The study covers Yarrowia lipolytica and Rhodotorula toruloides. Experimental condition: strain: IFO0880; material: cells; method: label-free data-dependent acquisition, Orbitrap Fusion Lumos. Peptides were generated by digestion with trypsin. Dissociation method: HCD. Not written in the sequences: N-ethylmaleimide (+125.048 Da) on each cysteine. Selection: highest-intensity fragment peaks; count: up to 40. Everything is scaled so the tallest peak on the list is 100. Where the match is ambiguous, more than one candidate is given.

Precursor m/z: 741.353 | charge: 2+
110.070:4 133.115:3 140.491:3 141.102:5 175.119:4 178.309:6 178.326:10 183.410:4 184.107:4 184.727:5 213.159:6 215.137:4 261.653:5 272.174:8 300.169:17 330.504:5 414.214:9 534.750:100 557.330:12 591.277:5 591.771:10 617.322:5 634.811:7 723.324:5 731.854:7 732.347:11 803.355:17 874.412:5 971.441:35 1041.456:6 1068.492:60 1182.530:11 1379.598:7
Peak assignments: {"534.750": "y10(2+)", "1068.492": "y10", "971.441": "y9", "300.169": "b2", "803.355": "y7", "1182.530": "y11", "732.347": "precursor-H2O(2+)", "591.771": "y11(2+)", "414.214": "b3", "272.174": "a2", "591.277": "y5", "874.412": "b8-NH3", "175.119": "y1"}
Interpretation: LWNPPAPDSDVDR [0.99]
Monoisotopic mass: 1480.6947 Da
Explained intensity: 72%
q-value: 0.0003